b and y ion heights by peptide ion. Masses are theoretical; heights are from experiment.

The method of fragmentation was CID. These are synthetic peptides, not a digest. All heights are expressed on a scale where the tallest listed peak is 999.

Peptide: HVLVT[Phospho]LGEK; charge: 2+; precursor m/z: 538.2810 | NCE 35
223.634   50 [y_4^2+]
225.147   20 [b_4^2+]
237.135   859 [b_2]
276.155   70 [y_2]
314.141   20 [y_5^2+]
333.177   130 [y_3]
350.219   90 [b_3]
363.675   20 [y_6^2+]
372.196   170 [b_6^2+]
400.707   20 [b_7^2+]
420.217   10 [y_7^2+]
446.261   400 [y_4]
449.287   170 [b_4]
465.228   40 [b_8^2+]
469.752   50 [y_8^2+]
627.275   130 [y_5]
630.301   30 [b_5]
726.343   140 [y_6]
743.385   70 [b_6]
800.407   90 [b_7]
839.427   999 [y_7]
929.449   90 [b_8]
938.496   190 [y_8]

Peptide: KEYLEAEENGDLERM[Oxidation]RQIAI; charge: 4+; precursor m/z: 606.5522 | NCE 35
203.139   10 [y_2]
258.145   10 [b_2]
332.171   30 [b_5^2+]
367.690   40 [b_6^2+]
421.208   30 [b_3]
432.211   60 [b_7^2+]
444.282   10 [y_4]
477.917   40 [y_12^3+]
496.732   90 [b_8^2+]
516.785   20 [y_8^2+]
520.931   60 [y_13^3+]
534.292   100 [b_4]
553.754   80 [b_9^2+]
563.946   40 [y_14^3+]
573.327   100 [y_9^2+]
582.264   140 [b_10^2+]
587.625   100 [y_15^3+]
630.840   60 [y_10^2+]
659.351   240 [y_11^2+]
660.642   70 [b_16^3+]
663.335   240 [b_5]
668.334   10 [y_17^3+]
703.329   20 [b_17^3+]
716.372   460 [y_12^2+]
734.372   130 [b_6]
741.023   170 [b_18^3+]
760.841   20 [b_13^2+]
764.702   999 [b_19^3+]
780.894   380 [y_13^2+]
845.415   140 [y_14^2+]
863.415   100 [b_7]
880.933   100 [y_15^2+]
992.457   20 [b_8]
1083.528   20 [y_18^2+]

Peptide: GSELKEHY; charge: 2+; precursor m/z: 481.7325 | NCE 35
145.061   34 [b_2]
182.081   310 [y_1]
274.103   149 [b_3]
319.140   195 [y_2]
345.184   115 [y_5^2+]
387.187   92 [b_4]
391.196   999 [b_7^2+]
409.706   149 [y_6^2+]
448.183   218 [y_3]
453.222   184 [y_7^2+]
515.282   46 [b_5]
576.278   505 [y_4]
644.325   103 [b_6]
689.362   562 [y_5]
781.384   551 [b_7]
818.404   126 [y_6]

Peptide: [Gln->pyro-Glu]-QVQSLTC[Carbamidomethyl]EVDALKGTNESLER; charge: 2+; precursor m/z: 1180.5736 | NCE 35
339.166   20 [b_3]
417.246   10 [y_3]
426.198   50 [b_4]
504.278   130 [y_4]
539.282   80 [b_5]
573.809   20 [y_10^2+]
633.320   40 [y_5]
640.330   250 [b_6]
716.376   20 [y_13^2+]
747.363   90 [y_6]
780.897   20 [y_14^2+]
800.361   20 [b_7]
848.411   100 [y_7]
860.912   40 [y_15^2+]
905.432   999 [y_8]
911.436   150 [y_16^2+]
929.403   60 [b_8]
967.978   60 [y_17^2+]
972.454   20 [b_18^2+]
1011.494   80 [y_18^2+]
1028.472   100 [b_9]
1033.527   579 [y_9]
1075.523   30 [y_19^2+]
1093.518   10 [b_20^2+]
1125.057   20 [y_20^2+]
1143.499   30 [b_10]
1146.611   300 [y_10]
1214.536   70 [b_11]
1217.648   769 [y_11]
1327.620   30 [b_12]
1332.675   420 [y_12]
1431.744   190 [y_13]
1512.736   30 [b_14]
1560.786   100 [y_14]
1613.784   20 [b_15]
1720.817   90 [y_15]
1727.827   20 [b_16]
1821.865   110 [y_16]
1856.870   20 [b_17]

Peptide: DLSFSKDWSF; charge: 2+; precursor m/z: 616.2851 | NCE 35
229.118   110 [b_2]
253.118   140 [y_2]
316.150   90 [b_3]
439.198   20 [y_3]
458.714   10 [y_7^2+]
463.219   30 [b_4]
490.230   30 [b_8^2+]
502.230   140 [y_8^2+]
533.746   999 [b_9^2+]
550.251   110 [b_5]
554.225   40 [y_4]
558.772   60 [y_9^2+]
678.346   30 [b_6]
682.320   220 [y_5]
769.352   280 [y_6]
793.373   40 [b_7]
916.420   170 [y_7]
979.452   230 [b_8]
1003.452   330 [y_8]
1066.484   569 [b_9]

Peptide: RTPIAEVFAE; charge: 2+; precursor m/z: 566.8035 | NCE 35
219.098   160 [y_2]
258.156   10 [b_2]
366.166   170 [y_3]
384.224   70 [b_7^2+]
457.758   340 [b_8^2+]
465.234   90 [y_4]
468.293   60 [b_4]
493.277   999 [b_9^2+]
539.330   110 [b_5]
594.277   40 [y_5]
665.314   40 [y_6]
668.373   140 [b_6]
767.441   390 [b_7]
875.451   30 [y_8]
914.509   350 [b_8]
985.547   220 [b_9]